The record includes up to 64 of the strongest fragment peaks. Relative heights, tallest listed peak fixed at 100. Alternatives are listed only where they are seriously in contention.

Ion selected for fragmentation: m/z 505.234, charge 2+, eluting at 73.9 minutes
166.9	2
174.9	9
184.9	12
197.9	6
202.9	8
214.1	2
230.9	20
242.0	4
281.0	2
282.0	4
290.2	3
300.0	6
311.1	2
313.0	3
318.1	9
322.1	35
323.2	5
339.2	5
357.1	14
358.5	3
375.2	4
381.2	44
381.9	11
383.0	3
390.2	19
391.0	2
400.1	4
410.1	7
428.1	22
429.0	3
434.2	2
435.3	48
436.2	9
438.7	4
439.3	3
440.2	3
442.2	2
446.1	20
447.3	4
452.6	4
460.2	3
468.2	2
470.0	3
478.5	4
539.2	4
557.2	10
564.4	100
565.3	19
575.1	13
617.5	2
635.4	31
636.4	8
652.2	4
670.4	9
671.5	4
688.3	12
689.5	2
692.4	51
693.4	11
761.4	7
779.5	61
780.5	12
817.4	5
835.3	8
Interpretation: DDSGAELFR [99%]
Modified residues: none
Chemical formula: C42H64N12O17
Theoretical neutral mass: 1008.4512 Da
Bonds covered: 7 of 8
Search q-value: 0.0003
Order taken from the database: none
Assignments:
564.4 y4
779.5 y7
692.4 y6
435.3 y3
322.1 y2
635.4 y5
428.1 b5-18
446.1 b5
230.9 b2
565.3 y4 isotope
390.2 y7^2+
357.1 b4-18
575.1 b6
688.3 b7
780.5 y7 isotope
693.4 y6 isotope
557.2 b6-18
318.1 b3
174.9 y1
436.2 y3 isotope
670.4 b7-18
636.4 y5 isotope
835.3 b8
761.4 y7-18
300.0 b3-18
817.4 b8-18
447.3 b5 isotope
375.2 b4
671.5 b7-18 isotope
290.2 a3
429.0 b5-18 isotope
689.5 b7 isotope

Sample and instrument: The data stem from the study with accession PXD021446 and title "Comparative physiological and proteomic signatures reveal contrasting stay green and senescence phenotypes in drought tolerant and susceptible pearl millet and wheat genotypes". The study's record names Triticum aestivum and [Pennisetum] glaucum subsp. monodii. The sample: extract: total protein, SDS-PAGE pre-fractionated, in-gel tryptic digest. Protease used: trypsin. These are CID spectra acquired on LTQ Orbitrap Elite. The fragment scans are low resolution (about ±0.5 m/z).